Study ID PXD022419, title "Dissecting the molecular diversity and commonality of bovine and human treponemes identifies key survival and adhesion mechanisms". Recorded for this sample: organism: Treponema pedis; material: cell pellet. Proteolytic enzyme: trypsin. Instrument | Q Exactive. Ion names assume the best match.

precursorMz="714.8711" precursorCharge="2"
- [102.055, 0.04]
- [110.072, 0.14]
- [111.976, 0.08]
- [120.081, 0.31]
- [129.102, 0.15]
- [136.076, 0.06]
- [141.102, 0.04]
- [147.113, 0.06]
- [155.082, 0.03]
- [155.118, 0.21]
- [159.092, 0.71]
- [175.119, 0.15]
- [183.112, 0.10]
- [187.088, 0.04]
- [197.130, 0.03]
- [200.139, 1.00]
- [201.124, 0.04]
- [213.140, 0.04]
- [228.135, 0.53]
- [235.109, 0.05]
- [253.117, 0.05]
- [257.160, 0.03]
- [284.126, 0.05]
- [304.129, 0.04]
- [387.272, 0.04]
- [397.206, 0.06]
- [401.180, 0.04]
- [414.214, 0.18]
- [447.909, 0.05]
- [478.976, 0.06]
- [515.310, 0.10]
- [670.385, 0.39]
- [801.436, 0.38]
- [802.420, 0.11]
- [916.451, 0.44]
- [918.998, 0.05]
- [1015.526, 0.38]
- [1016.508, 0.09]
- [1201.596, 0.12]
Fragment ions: y1 at 175.119, y3 at 387.272, y6 at 670.385, y7 at 801.436, y8 at 916.451, y9 at 1015.526, y10 at 1201.596, b2 at 228.135, b3 at 414.214, y2-NH3 at 257.160, a2 at 200.139, int PG at 155.082, int PGE at 284.126, int PGEL at 397.206, int WVD at 401.180, imm E at 102.055, imm W at 159.092
Interpretation: NLWVDMPGELVR
Est. probability: 0.99
Modified residues: none | Chemical formula: C64H101N17O18S | Precursor error: +3.2 ppm | Share of listed intensity explained: 70% | Precursor neutral mass: 1427.728 Da | Order not fixed by the main ion series: N1-L2, P7-E9, L10-V11